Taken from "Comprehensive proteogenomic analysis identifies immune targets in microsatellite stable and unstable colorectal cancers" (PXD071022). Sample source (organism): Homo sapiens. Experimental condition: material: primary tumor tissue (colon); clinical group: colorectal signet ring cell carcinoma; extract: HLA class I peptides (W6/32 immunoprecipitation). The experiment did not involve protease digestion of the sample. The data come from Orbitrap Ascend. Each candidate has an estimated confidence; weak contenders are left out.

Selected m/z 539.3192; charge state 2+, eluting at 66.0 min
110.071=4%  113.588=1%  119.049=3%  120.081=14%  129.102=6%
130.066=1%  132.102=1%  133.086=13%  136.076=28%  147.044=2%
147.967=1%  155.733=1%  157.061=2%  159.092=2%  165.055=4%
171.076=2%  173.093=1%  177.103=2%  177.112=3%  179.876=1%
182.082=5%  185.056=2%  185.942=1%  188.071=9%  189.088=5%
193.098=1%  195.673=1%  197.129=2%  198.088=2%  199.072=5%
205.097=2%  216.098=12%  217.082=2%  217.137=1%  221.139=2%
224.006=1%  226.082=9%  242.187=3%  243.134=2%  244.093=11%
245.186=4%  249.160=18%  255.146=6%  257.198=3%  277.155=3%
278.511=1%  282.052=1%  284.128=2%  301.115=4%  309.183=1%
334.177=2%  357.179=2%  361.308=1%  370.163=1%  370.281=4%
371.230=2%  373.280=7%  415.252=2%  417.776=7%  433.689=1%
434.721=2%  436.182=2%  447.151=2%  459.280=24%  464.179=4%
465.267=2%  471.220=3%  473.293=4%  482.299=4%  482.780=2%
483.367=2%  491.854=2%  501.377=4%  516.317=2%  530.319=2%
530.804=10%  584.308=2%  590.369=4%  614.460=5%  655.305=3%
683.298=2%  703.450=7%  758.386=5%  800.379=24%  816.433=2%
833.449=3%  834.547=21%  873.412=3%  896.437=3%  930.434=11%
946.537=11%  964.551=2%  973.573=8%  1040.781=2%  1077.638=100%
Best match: NEGYIKKLL [99%]
Theoretical neutral mass: 1076.6230 Da; Precursor error: +0.8 ppm; Bonds covered: 8 of 8; Observed mass: 1076.624 Da; Order taken from the database: none
Peak identities: [(132.102, "y1"), (136.076, "imm(Y)"), (216.098, "a2"), (226.082, "b2-H2O"), (244.093, "b2"), (245.186, "y2"), (301.115, "b3"), (334.177, "int. GYI"), (370.281, "int. IKK"), (373.280, "y3"), (417.776, "y7++"), (436.182, "a4"), (447.151, "b4-NH3"), (464.179, "b4"), (473.293, "y8-H2O++"), (482.299, "y8++"), (483.367, "y4-H2O"), (501.377, "y4"), (530.319, "parent-H2O++"), (530.804, "parent-NH3++"), (614.460, "y5"), (816.433, "b7-NH3"), (833.449, "b7"), (834.547, "y7"), (946.537, "b8"), (1077.638, "parent")]